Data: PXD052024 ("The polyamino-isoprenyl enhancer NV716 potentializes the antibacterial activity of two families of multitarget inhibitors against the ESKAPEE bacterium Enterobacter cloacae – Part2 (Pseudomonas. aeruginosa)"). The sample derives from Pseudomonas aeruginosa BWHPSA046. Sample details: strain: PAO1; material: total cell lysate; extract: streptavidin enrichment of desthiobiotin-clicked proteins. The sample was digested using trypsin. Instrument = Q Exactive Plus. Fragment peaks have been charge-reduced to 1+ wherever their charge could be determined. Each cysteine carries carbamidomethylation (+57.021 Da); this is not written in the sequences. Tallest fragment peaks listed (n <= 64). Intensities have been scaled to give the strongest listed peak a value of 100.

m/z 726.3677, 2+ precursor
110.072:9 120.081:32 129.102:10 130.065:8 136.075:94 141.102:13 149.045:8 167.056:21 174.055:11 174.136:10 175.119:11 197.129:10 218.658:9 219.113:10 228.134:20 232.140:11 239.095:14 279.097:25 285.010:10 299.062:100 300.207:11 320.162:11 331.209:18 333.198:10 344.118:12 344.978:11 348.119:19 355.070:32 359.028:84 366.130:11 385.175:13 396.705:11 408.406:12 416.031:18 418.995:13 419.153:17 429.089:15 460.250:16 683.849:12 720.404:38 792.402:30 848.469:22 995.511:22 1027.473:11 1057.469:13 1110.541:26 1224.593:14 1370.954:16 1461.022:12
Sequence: LNNDFQFIEVGR
Match confidence: 99%
Lower-ranked matches: none
Modified residues: none | Molecular formula: C65H98N18O20 | Matched intensity: 22% | Bond coverage: 8 of 11 | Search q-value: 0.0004 | Observed mass: 1450.721 Da | Residues the ladder does not order: L1-N2, D4-F5, F7-I8
Peak identities:
ion	m/z
y1	175.12
y2	232.14
y3	331.21
y4	460.25
y6	720.40
y7	848.47
y9	1110.54
y10	1224.59
b2	228.13
NND internal	344.12
F immonium	120.08